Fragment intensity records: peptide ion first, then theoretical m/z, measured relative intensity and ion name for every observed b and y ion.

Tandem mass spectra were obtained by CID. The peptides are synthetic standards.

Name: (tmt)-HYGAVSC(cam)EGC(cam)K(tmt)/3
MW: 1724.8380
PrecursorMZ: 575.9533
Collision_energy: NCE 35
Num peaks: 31
268.657 5 y2++
294.161 10 b3++
297.168 3 y3++
329.679 18 b4++
361.689 2 y4++
367.229 9 b1+
376.276 52 y1+
379.213 28 b5++
422.729 23 b6++
441.704 26 y5++
485.220 38 y6++
502.745 18 b7++
530.292 8 b2+
534.754 11 y7++
536.306 42 y2+
567.266 83 b8++
587.314 8 b3+
593.328 100 y3+
595.777 33 b9++
598.784 2 y9++
658.351 25 b4+
675.792 37 b10++
680.315 6 y10++
722.370 41 y4+
757.419 48 b5+
844.451 17 b6+
882.401 14 y5+
969.433 16 y6+
1004.482 3 b7+
1133.525 2 b8+
1190.546 1 b9+

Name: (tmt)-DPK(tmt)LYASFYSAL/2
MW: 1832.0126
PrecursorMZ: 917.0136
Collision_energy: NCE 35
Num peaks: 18
345.197 31 b1+
442.250 3 b2+
453.234 1 y4+
573.850 19 b6++
600.303 2 y5+
617.366 18 b7++
690.900 65 b8++
744.919 2 y11++
758.372 31 y7+
772.432 92 b9++
799.508 8 b3+
815.948 100 b10++
851.466 66 b11++
1075.655 6 b5+
1146.692 6 b6+
1233.724 4 b7+
1380.793 3 b8+
1488.830 29 y11+

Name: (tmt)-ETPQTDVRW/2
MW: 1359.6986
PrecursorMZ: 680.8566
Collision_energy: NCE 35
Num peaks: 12
359.213 7 b1+
361.198 1 y2+
460.267 99 y3+
557.313 2 b3+
575.294 2 y4+
578.812 19 b8++
685.372 1 b4+
786.419 2 b5+
804.400 2 y6+
901.446 100 b6+
1000.515 4 b7+
1002.500 5 y8+

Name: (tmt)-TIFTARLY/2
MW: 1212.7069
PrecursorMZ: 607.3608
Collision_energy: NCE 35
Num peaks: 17
182.081 1 y1+
295.165 4 y2+
312.179 3 y5++
331.218 13 b1+
442.255 4 y7++
444.302 15 b2+
451.266 4 y3+
460.282 100 b6++
516.824 28 b7++
522.303 5 y4+
591.370 15 b3+
623.351 6 y5+
692.418 18 b4+
763.455 13 b5+
770.420 24 y6+
883.504 22 y7+
919.556 1 b6+

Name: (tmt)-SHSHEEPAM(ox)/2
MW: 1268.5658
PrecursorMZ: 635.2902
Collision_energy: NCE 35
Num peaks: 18
237.090 7 y2+
317.202 3 b1+
334.143 37 y3+
339.680 2 b4++
404.201 2 b5++
408.663 6 y7++
454.261 6 b2+
463.186 3 y4+
468.722 19 b6++
517.249 21 b7++
541.293 7 b3+
552.767 69 b8++
592.228 6 y5+
678.352 13 b4+
807.395 19 b5+
816.319 3 y7+
936.437 100 b6+
1104.527 4 b8+

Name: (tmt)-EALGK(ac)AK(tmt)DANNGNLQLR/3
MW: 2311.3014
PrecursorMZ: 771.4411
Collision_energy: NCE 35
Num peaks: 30
288.203 1 y2+
359.213 10 b1+
416.262 2 y3+
430.250 10 b2+
529.346 2 y4+
543.334 10 b3+
557.784 3 y10++
600.355 20 b4+
643.389 3 y5+
657.395 100 b8++
692.914 12 b9++
700.410 6 y6+
736.413 5 y11++
749.935 8 b10++
806.957 11 b11++
814.453 5 y7+
835.467 5 b12++
841.498 5 b6+
856.984 5 y13++
885.495 22 y14++
892.489 20 b13++
928.496 6 y8+
942.037 5 y15++
949.031 12 b14++
977.555 24 y16++
999.533 45 y9+
1013.060 17 b15++
1069.602 12 b16++
1114.560 7 y10+
1313.783 2 b8+

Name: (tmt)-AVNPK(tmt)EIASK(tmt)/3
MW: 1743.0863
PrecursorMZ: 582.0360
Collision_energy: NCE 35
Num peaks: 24
188.642 3 y1++
301.207 25 b1+
324.218 1 y4++
376.276 36 y1+
400.276 26 b2+
463.308 33 y2+
484.818 37 b5++
514.319 40 b3+
534.345 51 y3+
549.340 85 b6++
567.368 45 y6++
605.882 50 b7++
611.371 3 b4+
615.895 100 y7++
641.400 27 b8++
647.429 39 y4+
672.916 38 y8++
684.916 18 b9++
722.450 56 y9++
776.472 20 y5+
1097.672 1 b6+
1210.756 2 b7+
1230.782 1 y7+
1281.793 1 b8+

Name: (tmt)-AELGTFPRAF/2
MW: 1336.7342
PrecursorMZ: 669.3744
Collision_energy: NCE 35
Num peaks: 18
237.123 8 y2+
301.207 13 b1+
393.224 3 y3+
430.250 46 b2+
490.277 16 y4+
519.274 2 y9++
543.334 23 b3+
551.316 70 b8++
586.835 100 b9++
600.355 10 b4+
637.346 35 y5+
701.403 27 b5+
738.393 6 y6+
795.415 28 y7+
848.472 52 b6+
908.499 40 y8+
945.524 2 b7+
1037.542 21 y9+

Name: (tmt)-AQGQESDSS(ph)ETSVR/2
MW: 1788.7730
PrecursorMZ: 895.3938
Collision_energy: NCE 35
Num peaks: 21
301.207 4 b1+
361.219 3 y3+
429.266 7 b2+
462.267 19 y4+
480.687 3 y8++
591.310 25 y5+
614.346 9 b4+
681.264 1 y12++
743.389 21 b5+
745.294 3 y13++
758.308 2 y6+
830.421 19 b6+
845.340 55 y7+
945.448 100 b7+
960.367 2 y8+
1032.479 4 b8+
1047.399 6 y9+
1176.442 2 y10+
1328.521 2 b10+
1361.522 3 y12+
1615.669 4 b13+

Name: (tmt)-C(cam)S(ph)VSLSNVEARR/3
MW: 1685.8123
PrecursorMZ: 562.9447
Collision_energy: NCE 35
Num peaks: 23
175.119 26 y1+
201.632 40 y3++
266.154 3 y4++
315.688 15 y5++
331.220 5 y2+
390.201 17 b1+
402.257 15 y3+
416.225 41 y7++
516.283 100 y9++
557.199 12 b2+
565.817 4 y10++
630.368 19 y5+
649.317 11 y11++
656.268 25 b3+
743.300 17 b4+
744.411 13 y6+
756.858 100 b11++
831.443 8 y7+
856.384 6 b5+
943.416 2 b6+
944.527 2 y8+
1057.459 2 b7+
1285.570 6 b9+

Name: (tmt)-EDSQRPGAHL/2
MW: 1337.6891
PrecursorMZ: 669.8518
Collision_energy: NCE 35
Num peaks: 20
269.161 5 y2+
340.198 2 y3+
359.213 7 b1+
397.219 2 y4+
423.219 6 b5++
433.236 2 y8++
471.746 1 b6++
474.240 46 b2+
494.272 28 y5+
500.256 4 b7++
535.775 10 b8++
561.272 7 b3+
604.305 100 b9++
650.373 5 y6+
689.330 4 b4+
778.432 7 y7+
845.431 21 b5+
865.464 46 y8+
980.491 9 y9+
1070.543 4 b8+

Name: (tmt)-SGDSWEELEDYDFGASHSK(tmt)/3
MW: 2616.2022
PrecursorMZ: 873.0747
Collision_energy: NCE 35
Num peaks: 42
300.687 10 y3++
317.202 8 b1+
344.203 15 y4++
374.224 3 b2+
376.276 54 y1+
379.722 3 y5++
408.232 15 y6++
463.308 92 y2+
481.766 74 y7++
489.251 54 b3+
539.280 15 y8++
576.283 15 b4+
600.367 59 y3+
620.812 59 y9++
678.325 28 y10++
687.399 90 y4+
742.846 15 y11++
758.436 36 y5+
762.362 46 b5+
799.388 36 y12++
815.457 95 y6+
891.405 46 b6+
928.431 10 y14++
962.526 44 y7+
1020.447 100 b7+
1021.471 44 y15++
1064.987 44 y16++
1077.553 49 y8+
1121.474 31 b18++
1122.500 10 y17++
1133.531 44 b8+
1151.011 5 y18++
1240.616 15 y9+
1262.574 41 b9+
1355.643 13 y10+
1377.601 59 b10+
1484.686 8 y11+
1540.664 8 b11+
1655.691 38 b12+
1802.759 8 b13+
1859.781 5 b14+
1930.818 8 b15+